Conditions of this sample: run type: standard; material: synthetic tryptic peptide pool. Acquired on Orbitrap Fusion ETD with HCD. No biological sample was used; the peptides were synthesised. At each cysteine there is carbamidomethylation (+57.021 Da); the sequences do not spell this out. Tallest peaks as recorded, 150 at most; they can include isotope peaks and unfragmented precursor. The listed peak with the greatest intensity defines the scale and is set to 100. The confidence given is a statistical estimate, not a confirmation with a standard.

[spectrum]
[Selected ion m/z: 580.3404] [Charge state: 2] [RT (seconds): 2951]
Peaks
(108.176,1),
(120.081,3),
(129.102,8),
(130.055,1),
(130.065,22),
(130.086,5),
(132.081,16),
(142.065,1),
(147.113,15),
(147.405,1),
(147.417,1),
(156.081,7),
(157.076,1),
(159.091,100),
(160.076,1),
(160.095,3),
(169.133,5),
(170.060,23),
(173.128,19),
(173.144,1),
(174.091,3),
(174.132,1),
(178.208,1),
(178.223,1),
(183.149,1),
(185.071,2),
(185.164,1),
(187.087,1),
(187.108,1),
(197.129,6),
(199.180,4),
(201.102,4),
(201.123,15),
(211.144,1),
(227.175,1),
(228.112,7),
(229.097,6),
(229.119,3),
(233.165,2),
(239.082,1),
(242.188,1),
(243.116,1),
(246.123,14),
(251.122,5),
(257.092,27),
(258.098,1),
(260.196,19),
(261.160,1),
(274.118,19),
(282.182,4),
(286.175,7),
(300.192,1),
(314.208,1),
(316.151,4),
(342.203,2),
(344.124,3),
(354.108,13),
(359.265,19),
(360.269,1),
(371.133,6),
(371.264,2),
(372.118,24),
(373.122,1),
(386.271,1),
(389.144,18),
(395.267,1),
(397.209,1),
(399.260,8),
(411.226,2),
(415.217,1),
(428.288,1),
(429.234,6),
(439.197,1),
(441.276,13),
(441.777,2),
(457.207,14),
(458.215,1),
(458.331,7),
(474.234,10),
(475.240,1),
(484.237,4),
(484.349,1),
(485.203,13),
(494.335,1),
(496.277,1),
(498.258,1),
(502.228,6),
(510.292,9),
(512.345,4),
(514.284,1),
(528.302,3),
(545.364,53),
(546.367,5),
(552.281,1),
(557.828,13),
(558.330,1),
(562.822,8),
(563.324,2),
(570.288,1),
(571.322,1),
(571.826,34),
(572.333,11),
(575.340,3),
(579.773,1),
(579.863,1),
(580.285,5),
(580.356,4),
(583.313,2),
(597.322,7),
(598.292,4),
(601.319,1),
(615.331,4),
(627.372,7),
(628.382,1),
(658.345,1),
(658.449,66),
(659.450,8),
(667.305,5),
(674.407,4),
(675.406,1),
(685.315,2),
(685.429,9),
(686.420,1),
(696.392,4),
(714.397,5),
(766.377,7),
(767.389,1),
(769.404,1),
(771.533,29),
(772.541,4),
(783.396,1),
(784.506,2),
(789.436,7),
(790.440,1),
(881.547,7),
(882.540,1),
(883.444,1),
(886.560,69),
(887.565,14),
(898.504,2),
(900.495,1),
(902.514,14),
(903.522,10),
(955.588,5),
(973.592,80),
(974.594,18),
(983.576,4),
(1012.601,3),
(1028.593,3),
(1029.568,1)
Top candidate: WSDIISVVIK
Certainty: 0.99
Precursor error: +1.2 ppm
Bond coverage: 9 of 9
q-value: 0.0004
Residues whose order the peaks leave open: none
Fragment annotation: 147.113 y(1), 260.196 y(2), 359.265 y(3), 458.331 y(4), 545.364 y(5), 658.449 y(6), 771.533 y(7), 386.271 y(7)²⁺, 886.560 y(8), 973.592 y(9), 274.118 b(2), 389.144 b(3), 502.228 b(4), 129.102 y(1)-H2O, 130.086 y(1)-NH3, 242.188 y(2)-H2O, 955.588 y(9)-H2O, 371.133 b(3)-H2O, 783.396 b(7)-H2O, 246.123 a(2), 474.234 a(4), 571.826 prec-NH3²⁺, 173.128 int IS-CO, 187.108 int SV, 199.180 int II-CO, 201.123 int IS, 227.175 int II, 229.119 int DI, 282.182 int ISV-H2O, 286.175 int SVV, 300.192 int ISV, 314.208 int IIS, 316.151 int SDI, 342.203 int DII, 399.260 int ISVV, 429.234 int SDII, 159.091 immonium W, 160.095 immonium W iso1, 174.132 int IS-CO iso1, 360.269 y(3) iso1, 475.240 a(4) iso1, 546.367 y(5) iso1, 572.333 prec-NH3²⁺ iso1, 659.450 y(6) iso1, 772.541 y(7) iso1, 887.565 y(8) iso1, 974.594 y(9) iso1